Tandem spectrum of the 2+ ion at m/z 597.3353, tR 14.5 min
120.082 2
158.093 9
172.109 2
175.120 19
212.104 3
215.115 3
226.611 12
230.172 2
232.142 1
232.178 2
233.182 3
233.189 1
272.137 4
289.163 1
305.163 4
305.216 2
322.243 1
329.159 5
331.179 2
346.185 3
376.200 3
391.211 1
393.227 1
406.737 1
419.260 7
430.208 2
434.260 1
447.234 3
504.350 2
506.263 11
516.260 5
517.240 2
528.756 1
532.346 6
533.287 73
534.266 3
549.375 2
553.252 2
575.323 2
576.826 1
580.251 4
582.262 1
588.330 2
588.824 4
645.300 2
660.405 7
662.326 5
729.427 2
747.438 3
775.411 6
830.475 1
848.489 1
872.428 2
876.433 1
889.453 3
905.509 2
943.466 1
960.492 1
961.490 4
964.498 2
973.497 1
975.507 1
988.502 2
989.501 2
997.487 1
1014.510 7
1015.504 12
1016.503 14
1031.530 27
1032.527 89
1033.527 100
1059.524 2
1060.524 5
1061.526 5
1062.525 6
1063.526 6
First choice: (tmtpro)-NLQSTGGGR (firm)
Molecular formula: C42[13C]7H85N15[15N]2O17
Taxon: Mus musculus
Precursor neutral mass: 1192.656 Da
Residues whose order the peaks leave open: none
Annotation: [(175.12, "y1"), (158.09, "y1-NH3"), (660.41, "b3"), (419.26, "b1"), (775.41, "y8"), (532.35, "b2"), (662.33, "y7"), (516.26, "y6-H2O"), (329.16, "y4-NH3"), (588.82, "precursor-NH3++"), (272.14, "y3-NH3"), (747.44, "b4"), (534.27, "y6"), (447.23, "y5"), (215.12, "y2-NH3"), (346.19, "y4"), (305.22, "intact tag"), (588.33, "precursor-H2O++"), (645.30, "y7-NH3"), (430.21, "y5-NH3"), (905.51, "b6"), (504.35, "a2"), (729.43, "b4-H2O"), (517.24, "y6-NH3"), (848.49, "b5"), (232.14, "y2"), (289.16, "y3"), (830.48, "b5-H2O")]

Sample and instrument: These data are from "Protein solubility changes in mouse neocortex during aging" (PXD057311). The sample material stems from Mus musculus. Experimental condition: run type: fraction series; material: neocortex; fraction: basic pH fraction 54. The protein sample was treated with trypsin for digestion. Spectra from Orbitrap Exploris 480, fragmentation method HCD.